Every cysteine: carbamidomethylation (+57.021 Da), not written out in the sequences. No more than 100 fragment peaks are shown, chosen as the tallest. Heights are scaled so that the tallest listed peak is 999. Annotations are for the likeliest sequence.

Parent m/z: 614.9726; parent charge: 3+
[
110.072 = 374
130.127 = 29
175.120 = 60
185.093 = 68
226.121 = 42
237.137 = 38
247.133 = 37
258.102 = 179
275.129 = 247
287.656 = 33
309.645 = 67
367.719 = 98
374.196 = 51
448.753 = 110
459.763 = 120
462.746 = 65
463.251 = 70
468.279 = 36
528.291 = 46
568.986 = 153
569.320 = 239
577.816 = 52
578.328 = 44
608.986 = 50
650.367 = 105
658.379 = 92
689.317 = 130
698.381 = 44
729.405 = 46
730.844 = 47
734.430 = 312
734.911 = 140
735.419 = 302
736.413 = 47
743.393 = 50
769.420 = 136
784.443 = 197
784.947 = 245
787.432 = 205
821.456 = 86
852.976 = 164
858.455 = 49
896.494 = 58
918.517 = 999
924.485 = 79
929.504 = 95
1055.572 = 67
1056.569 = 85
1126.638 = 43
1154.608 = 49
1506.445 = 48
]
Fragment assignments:
* 175.120 = y1 +R
* 658.379 = y5
* 729.405 = y6 +A
* 858.455 = y7 +E
* 929.504 = y8 +A
* 1154.608 = y10 +PQ
* 577.816 = y10++
* 275.129 = b2 +HH
* 309.645 = b5++ +SQQ
* 689.317 = b6 +A
* 247.133 = a2
* 608.986 = prec-H2O+++
* 110.072 = imm. H
Top candidate: HHSQQAPQAEAPCLLR (near certain, 99%)
Modifications: only the fixed ones
Formula: C77H123N27O24S
Calculated monoisotopic mass: 1841.8955 Da
Intensity explained: 22%
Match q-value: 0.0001
Protein: Myotubularin-related protein 12 (MTMR12, Q9C0I1)
Observed mass: 1841.896 Da
Order not shown by the fragments: S3-Q5, P7-Q8, P12-L15
Likely also present: HHVLQTAHPSPLSVYR (3+), giving b3 374.196, y6 734.430, b7 787.432, y7 821.456, y8 918.517, b8 924.485, y9 1055.572

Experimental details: Species sampled: Homo sapiens. Sample conditions: strain: HAP1; material: cells; genotype: ADO knockout, transfected with JUNB-FLAG plasmid; health: chronic myelogenous leukemia derived cell line; treatment: non-targeting control siRNA; dose: 25 nM siRNA; medium: IMDM; extract: JUNB-FLAG immunoprecipitation (Flag-Trap), Arg-C digest. Which instrument and fragmentation? Orbitrap Eclipse and HCD.